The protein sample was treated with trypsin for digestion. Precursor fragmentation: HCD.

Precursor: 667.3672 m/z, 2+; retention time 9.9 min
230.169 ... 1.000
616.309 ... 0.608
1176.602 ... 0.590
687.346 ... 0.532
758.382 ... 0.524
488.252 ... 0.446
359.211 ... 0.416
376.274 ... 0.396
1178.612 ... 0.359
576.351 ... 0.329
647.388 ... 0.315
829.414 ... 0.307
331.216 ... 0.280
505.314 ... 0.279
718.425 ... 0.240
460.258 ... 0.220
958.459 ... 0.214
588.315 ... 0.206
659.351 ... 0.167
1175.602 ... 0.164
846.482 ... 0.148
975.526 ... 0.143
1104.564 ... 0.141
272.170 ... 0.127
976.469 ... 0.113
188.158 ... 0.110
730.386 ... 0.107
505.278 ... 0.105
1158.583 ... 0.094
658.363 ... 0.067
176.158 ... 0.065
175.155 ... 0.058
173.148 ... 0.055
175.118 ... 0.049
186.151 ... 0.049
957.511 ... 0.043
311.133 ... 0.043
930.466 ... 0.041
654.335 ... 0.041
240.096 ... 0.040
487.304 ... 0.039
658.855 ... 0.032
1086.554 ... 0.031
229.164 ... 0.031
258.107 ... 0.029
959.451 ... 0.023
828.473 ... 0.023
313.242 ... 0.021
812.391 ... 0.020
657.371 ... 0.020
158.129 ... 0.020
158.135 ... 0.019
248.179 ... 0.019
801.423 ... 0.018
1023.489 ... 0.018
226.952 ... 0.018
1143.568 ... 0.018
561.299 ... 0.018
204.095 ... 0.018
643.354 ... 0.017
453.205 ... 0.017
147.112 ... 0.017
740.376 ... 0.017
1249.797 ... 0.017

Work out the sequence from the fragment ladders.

The precursor at m/z 667.3672 with charge 2+ has a neutral mass of 1332.720 Da.

Starting from water plus a proton (19.018), the y series reads from the C-terminus:
y1 376.274: +357.256 = K(+229.16)
y2 505.314: +129.040 = E
y3 576.351: +71.037 = A
y4 647.388: +71.037 = A
y5 718.425: +71.037 = A
y6 846.482: +128.057 = Q
y7 975.526: +129.044 = E
Delta (MH+ - last y): 358.20 = E with the terminal +229.16

The b-ion series, read from the N-terminus, with a start of 1.007 (one proton):
b1 359.211: +358.204 = E with the terminal +229.16
b2 488.252: +129.041 = E
b3 616.309: +128.057 = Q
b4 687.346: +71.037 = A
b5 758.382: +71.036 = A
b6 829.414: +71.032 = A
b7 958.459: +129.045 = E
Subtract the last b ion from the whole peptide (MH+, less water): 357.26 = K(+229.16)

The match is [+229.1629]-EEQAAAEK[+229.1629] (calculated mass 1332.729 Da).

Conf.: 99%
Marked peaks: 230.169 = intact tag | 616.309 = b3 | 687.346 = b4 | 758.382 = b5 | 488.252 = b2 | 359.211 = b1 | 376.274 = y1 | 576.351 = y3 | 647.388 = y4 | 829.414 = b6 | 331.216 = a1 | 505.314 = y2 | 718.425 = y5 | 460.258 = a2 | 958.459 = b7 | 588.315 = a3 | 659.351 = a4 | 846.482 = y6 | 975.526 = y7 | 730.386 = a5 | 658.363 = p-H2O++ | 957.511 = y7-H2O | 930.466 = a7 | 240.096 = EQ-H2O internal | 487.304 = y2-H2O | 658.855 = p-NH3++ | 258.107 = EQ internal | 828.473 = y6-H2O | 812.391 = b6-NH3 | 801.423 = a6 | 740.376 = b5-H2O